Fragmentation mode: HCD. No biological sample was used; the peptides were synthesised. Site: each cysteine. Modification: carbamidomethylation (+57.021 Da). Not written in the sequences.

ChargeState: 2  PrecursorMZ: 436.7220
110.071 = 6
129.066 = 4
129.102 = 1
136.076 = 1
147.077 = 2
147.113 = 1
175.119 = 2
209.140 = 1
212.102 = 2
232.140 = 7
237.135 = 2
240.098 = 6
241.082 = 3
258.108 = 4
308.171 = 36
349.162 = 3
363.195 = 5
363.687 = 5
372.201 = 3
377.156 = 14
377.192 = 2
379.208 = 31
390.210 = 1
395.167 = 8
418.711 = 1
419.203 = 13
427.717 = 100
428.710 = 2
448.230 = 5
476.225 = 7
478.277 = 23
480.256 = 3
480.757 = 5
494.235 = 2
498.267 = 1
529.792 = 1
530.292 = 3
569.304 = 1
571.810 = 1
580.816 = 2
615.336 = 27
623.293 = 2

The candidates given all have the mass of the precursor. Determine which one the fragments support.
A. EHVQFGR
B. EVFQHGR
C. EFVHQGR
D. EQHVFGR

Candidate D, EQHVFGR. Number of matched b and y ions: 5 for A, 3 for B, 3 for C and 10 for D.

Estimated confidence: 0.99
Labelled peaks: y1 175.119 | y2 232.140 | y3 379.208 | y4 478.277 | y5 615.336 | y5++ 308.171 | y6++ 372.201 | b2 258.108 | b3 395.167 | b4 494.235 | y6-NH3++ 363.687 | b2-H2O 240.098 | b2-NH3 241.082 | b3-H2O 377.156 | b4-H2O 476.225 | b5-H2O 623.293 | p-H2O++ 427.717 | internal HV-CO 209.140 | internal HV 237.135 | H immonium 110.071